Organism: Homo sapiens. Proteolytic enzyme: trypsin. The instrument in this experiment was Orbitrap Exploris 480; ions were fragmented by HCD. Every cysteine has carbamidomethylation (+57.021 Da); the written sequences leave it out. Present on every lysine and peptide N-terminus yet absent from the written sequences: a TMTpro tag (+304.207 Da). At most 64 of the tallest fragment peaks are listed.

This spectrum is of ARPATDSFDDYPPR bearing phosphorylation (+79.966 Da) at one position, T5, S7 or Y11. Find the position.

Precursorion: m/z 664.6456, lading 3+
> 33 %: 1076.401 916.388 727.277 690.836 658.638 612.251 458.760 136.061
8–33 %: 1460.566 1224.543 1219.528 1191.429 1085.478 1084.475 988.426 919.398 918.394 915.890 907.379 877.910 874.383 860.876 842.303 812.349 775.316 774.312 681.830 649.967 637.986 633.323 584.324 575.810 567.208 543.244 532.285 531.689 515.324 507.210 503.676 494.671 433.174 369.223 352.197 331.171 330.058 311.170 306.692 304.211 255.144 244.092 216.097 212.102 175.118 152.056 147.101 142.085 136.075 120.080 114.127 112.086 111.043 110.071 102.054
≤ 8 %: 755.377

When tested against y4 at 612.251, b10++ at 690.836 and y5 at 727.277, the placement at Y11 holds and the placement at S7 does not. What is seen for b6++ at 458.760, y4 at 612.251 and b10++ at 690.836 fits Y11 and does not fit T5. Y11 is the site: ARPATDSFDDY[Phospho]PPR.

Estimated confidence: confident
Identified fragments: 690.84 b10++; 612.25 y4; 458.76 b6++; 1076.40 y8; 727.28 y5; 658.64 precursor-H2O+++; 812.35 b11++; 633.32 b9++; 369.22 y3; 175.12 y1; 136.08 immonium Y; 352.20 y3-NH3; 1460.57 y12; 120.08 immonium F; 112.09 immonium R-NH3; 842.30 y6; 1191.43 y9; 515.32 b2-NH3; 575.81 b8++; 306.69 b3-NH3++; 860.88 b12++; 681.83 b10-H2O++; 255.14 y2-NH3